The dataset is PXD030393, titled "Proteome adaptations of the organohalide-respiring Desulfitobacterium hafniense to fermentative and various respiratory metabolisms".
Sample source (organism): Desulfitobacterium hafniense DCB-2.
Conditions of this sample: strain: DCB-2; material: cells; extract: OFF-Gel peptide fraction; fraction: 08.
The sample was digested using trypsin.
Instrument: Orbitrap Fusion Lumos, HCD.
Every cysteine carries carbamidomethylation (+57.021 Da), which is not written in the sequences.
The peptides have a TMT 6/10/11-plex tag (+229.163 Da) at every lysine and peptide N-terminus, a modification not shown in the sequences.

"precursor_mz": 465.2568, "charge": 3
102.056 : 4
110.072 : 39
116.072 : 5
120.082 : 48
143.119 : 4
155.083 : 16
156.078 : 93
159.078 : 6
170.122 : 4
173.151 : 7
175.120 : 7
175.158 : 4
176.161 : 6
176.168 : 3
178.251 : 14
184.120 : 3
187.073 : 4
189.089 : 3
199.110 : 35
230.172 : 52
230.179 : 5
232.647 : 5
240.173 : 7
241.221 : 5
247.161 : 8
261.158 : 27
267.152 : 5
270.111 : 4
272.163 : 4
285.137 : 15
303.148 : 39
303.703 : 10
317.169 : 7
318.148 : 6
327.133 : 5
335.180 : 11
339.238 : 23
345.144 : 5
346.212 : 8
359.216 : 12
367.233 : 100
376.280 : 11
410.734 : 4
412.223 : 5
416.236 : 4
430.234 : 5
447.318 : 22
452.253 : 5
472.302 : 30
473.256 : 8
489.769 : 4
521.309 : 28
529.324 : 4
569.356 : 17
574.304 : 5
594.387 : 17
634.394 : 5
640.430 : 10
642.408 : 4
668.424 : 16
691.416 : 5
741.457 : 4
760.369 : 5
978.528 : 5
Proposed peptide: HPGLGETGIFH, 99%
PTMs: only the fixed ones
Elemental formula: C61[13C]4H97N16[15N]O17
Theoretical neutral mass: 1392.7353 Da
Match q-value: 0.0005
Observed mass: 1392.749 Da
Residues whose order the peaks leave open: none
Explained peaks: y1 at 156.078, y2 at 303.148, y3 at 416.236, y4 at 473.256, y5 at 574.304, y7 at 760.369, b1 at 367.233, b1^2 at 184.120, b2^2 at 232.647, b3 at 521.309, b3^2 at 261.158, b4 at 634.394, b5 at 691.416, b5^2 at 346.212, b6^2 at 410.734, b8 at 978.528, b8^2 at 489.769, y2-H2O at 285.137, b7-H2O^2 at 452.253, a1 at 339.238, int. PG at 155.083, int. TG at 159.078, int. GE at 187.073, int. TGI at 272.163, int. GETG at 345.144, imm. E at 102.056, imm. H at 110.072, imm. F at 120.082, intact tag at 230.172